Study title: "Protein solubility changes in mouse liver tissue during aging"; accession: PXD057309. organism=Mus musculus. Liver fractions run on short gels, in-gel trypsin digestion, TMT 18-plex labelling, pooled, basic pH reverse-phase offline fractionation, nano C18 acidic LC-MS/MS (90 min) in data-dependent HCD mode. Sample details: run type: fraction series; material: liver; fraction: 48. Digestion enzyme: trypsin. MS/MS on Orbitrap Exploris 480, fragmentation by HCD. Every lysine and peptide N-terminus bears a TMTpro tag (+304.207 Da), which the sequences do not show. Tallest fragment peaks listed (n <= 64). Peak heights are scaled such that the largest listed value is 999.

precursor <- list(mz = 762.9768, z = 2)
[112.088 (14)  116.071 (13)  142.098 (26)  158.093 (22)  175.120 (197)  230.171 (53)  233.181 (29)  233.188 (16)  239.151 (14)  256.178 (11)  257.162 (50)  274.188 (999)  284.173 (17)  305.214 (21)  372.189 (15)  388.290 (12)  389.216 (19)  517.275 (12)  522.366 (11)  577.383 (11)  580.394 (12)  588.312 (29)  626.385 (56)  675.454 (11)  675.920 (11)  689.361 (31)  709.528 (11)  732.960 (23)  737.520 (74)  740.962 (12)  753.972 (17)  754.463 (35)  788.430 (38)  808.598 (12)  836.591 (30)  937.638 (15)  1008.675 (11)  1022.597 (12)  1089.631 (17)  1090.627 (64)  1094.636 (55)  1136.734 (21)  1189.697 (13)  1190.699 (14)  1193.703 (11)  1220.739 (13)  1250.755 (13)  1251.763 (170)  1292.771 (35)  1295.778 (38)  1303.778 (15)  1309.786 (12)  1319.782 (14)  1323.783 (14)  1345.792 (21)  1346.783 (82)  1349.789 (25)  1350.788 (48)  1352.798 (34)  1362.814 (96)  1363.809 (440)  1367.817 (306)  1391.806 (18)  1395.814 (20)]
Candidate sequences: {"KVTAQDVR": "99%"}
Modified residues: only the fixed ones
Chemical formula: C54[13C]14H119N15[15N]4O19
Calculated mass: 1523.9281 Da
Precursor error: +7.2 ppm
Explained intensity: 53%
Protein: Moesin (Msn, P26041)
Species: Mus musculus
Measured neutral mass: 1523.939 Da
Fragment annotation:
mz,ion
112.088,Imm-R-NH3
158.093,y1-NH3
175.120,y1
256.178,y2-H2O
257.162,y2-NH3
274.188,y2
305.214,intact tag
372.189,y3-NH3
389.216,y3
517.275,y4
588.312,y5
626.385,b6++
675.920,b7++
689.361,y6
709.528,a1
737.520,b1
753.972,precursor-H2O++
754.463,precursor-NH3++
788.430,y7
808.598,a2
836.591,b2
937.638,b3
1008.675,b4
1136.734,b5
1251.763,b6